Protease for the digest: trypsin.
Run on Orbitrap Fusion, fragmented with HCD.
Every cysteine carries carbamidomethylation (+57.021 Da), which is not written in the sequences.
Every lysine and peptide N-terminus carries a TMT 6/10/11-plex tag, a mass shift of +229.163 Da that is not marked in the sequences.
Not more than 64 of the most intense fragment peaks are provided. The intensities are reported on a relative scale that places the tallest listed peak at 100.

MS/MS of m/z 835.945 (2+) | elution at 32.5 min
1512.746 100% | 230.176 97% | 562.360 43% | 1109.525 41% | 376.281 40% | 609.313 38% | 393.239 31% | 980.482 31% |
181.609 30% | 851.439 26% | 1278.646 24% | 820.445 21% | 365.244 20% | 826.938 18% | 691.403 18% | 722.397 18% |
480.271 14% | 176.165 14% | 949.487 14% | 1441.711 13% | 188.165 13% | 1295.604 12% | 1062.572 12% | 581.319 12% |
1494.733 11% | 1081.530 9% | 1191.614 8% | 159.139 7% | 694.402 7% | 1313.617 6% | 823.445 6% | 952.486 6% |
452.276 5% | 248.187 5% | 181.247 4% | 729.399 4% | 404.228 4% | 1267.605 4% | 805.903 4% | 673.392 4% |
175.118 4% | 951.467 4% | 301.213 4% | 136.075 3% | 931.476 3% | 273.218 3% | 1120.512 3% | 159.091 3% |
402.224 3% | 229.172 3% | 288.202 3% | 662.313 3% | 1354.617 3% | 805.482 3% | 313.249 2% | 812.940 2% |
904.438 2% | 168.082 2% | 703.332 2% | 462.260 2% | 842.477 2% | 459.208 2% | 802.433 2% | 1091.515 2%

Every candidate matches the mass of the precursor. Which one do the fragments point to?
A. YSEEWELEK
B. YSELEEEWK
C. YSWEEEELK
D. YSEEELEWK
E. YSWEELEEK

B = YSELEEEWK. Matched b and y ions per candidate: 8 for A, 16 for B, 6 for C, 12 for D and 6 for E.

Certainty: high
Ion assignments: {"562.360": "y(2)", "1109.525": "b(7)", "376.281": "y(1)", "609.313": "b(3)", "393.239": "b(1)", "980.482": "b(6)", "851.439": "b(5)", "1278.646": "y(8)", "820.445": "y(4)", "365.244": "a(1)", "826.938": "precursor-H2O++", "691.403": "y(3)", "722.397": "b(4)", "480.271": "b(2)", "949.487": "y(5)", "1295.604": "b(8)", "1062.572": "y(6)", "581.319": "a(3)", "1081.530": "a(7)", "1191.614": "y(7)", "694.402": "a(4)", "823.445": "a(5)", "952.486": "a(6)", "452.276": "a(2)", "1267.605": "a(8)", "673.392": "y(3)-H2O", "136.075": "imm(Y)", "931.476": "y(5)-H2O", "159.091": "imm(W)", "462.260": "b(2)-H2O", "459.208": "internal SELE", "802.433": "y(4)-H2O", "1091.515": "b(7)-H2O"}